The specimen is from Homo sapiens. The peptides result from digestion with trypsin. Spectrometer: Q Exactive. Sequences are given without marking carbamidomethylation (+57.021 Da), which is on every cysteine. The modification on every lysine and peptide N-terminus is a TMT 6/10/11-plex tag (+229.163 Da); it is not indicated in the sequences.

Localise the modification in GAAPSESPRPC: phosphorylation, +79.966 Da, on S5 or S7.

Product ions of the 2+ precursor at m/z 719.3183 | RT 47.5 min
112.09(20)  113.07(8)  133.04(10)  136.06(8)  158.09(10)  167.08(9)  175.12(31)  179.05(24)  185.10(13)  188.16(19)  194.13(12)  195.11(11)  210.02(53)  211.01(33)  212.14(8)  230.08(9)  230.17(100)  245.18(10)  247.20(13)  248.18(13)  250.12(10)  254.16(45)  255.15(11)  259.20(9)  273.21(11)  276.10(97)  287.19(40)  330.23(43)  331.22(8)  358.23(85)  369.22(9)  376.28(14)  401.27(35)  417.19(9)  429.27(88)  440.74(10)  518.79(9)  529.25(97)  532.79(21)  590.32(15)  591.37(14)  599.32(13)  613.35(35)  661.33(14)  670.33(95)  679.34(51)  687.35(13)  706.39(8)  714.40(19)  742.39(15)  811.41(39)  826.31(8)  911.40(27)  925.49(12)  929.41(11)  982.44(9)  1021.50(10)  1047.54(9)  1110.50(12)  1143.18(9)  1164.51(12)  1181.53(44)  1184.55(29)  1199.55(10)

The modification resides on S7; written in full, GAAPSES[+79.9663]PRPC. Checked against b5 at 613.35 and b6 at 742.39: S7 fits, no fit for S5.

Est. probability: 90%
Peak identities:
* 112.09 = immonium R-NH3
* 133.04 = immonium C(cam)
* 179.05 = y1
* 230.17 = tag ion
* 254.16 = internal PR
* 259.20 = a1
* 276.10 = y2
* 287.19 = b1
* 330.23 = a2
* 358.23 = b2
* 401.27 = a3
* 429.27 = b3
* 529.25 = y4
* 532.79 = b9-H3PO4^2+
* 613.35 = b5
* 670.33 = precursor-H3PO4^2+
* 714.40 = a6
* 742.39 = b6
* 811.41 = b7-H3PO4
* 911.40 = y8-H3PO4
* 982.44 = y9-H3PO4